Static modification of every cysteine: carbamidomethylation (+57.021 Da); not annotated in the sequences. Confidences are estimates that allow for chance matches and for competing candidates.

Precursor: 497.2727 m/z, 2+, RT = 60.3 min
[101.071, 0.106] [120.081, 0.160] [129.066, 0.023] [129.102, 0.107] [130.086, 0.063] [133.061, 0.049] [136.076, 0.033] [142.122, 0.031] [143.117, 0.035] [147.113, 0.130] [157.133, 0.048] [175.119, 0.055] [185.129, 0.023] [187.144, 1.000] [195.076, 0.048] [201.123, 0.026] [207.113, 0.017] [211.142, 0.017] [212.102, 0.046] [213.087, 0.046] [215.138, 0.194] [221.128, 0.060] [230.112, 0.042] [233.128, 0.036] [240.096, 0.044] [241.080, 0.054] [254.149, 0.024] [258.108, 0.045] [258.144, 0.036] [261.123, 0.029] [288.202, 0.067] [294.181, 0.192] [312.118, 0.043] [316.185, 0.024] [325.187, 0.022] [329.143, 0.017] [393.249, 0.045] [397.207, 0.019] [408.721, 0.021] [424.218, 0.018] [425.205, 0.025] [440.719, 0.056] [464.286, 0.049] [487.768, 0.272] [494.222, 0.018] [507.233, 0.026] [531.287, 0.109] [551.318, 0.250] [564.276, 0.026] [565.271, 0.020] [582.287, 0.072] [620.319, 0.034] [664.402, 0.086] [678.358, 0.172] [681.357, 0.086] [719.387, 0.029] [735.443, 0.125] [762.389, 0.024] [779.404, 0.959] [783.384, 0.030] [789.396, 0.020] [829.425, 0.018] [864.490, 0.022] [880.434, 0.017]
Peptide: QEALSAVFK with an M+1 precursor 90%
PTMs: none
Elemental formula: C45H73N11O14
Explained peaks:
[101.071, 0.106][a1] [120.081, 0.160][F immonium] [129.066, 0.023][unassigned] [129.102, 0.107][y1-H2O] [130.086, 0.063][y1-NH3] [133.061, 0.049][unassigned] [136.076, 0.033][unassigned] [142.122, 0.031][unassigned] [143.117, 0.035][unassigned] [147.113, 0.130][y1] [157.133, 0.048][unassigned] [175.119, 0.055][unassigned] [185.129, 0.023][unassigned] [187.144, 1.000][unassigned] [195.076, 0.048][unassigned] [201.123, 0.026][unassigned] [207.113, 0.017][unassigned] [211.142, 0.017][unassigned] [212.102, 0.046][unassigned] [213.087, 0.046][unassigned] [215.138, 0.194][unassigned] [221.128, 0.060][unassigned] [230.112, 0.042][a2] [233.128, 0.036][unassigned] [240.096, 0.044][b2-H2O] [241.080, 0.054][b2-NH3] [254.149, 0.024][unassigned] [258.108, 0.045][b2] [258.144, 0.036][SAV internal] [261.123, 0.029][unassigned] [288.202, 0.067][unassigned] [294.181, 0.192][y2] [312.118, 0.043][b3-NH3] [316.185, 0.024][unassigned] [325.187, 0.022][unassigned] [329.143, 0.017][b3] [393.249, 0.045][y3] [397.207, 0.019][unassigned] [408.721, 0.021][unassigned] [424.218, 0.018][b4-H2O] [425.205, 0.025][b4-NH3] [440.719, 0.056][unassigned] [464.286, 0.049][y4] [487.768, 0.272][prec-H2O^2] [494.222, 0.018][unassigned] [507.233, 0.026][unassigned] [531.287, 0.109][unassigned] [551.318, 0.250][y5] [564.276, 0.026][unassigned] [565.271, 0.020][unassigned] [582.287, 0.072][b6-H2O] [620.319, 0.034][unassigned] [664.402, 0.086][y6] [678.358, 0.172][unassigned] [681.357, 0.086][b7-H2O] [719.387, 0.029][unassigned] [735.443, 0.125][y7] [762.389, 0.024][unassigned] [779.404, 0.959][unassigned] [783.384, 0.030][unassigned] [789.396, 0.020][unassigned] [829.425, 0.018][unassigned] [864.490, 0.022][y8] [880.434, 0.017][unassigned]
Likely also present: TITFNELR/2 at m/z 497.27, with y1 = 175.12; b2 = 215.14; y2 = 288.20; b3 = 316.19; y4 = 531.29; y5 = 678.36; y6 = 779.40

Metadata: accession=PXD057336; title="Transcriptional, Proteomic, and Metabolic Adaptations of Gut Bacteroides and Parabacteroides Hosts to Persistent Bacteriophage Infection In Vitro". The proteins had been digested by trypsin. Data were collected with HCD fragmentation on Orbitrap Exploris 480.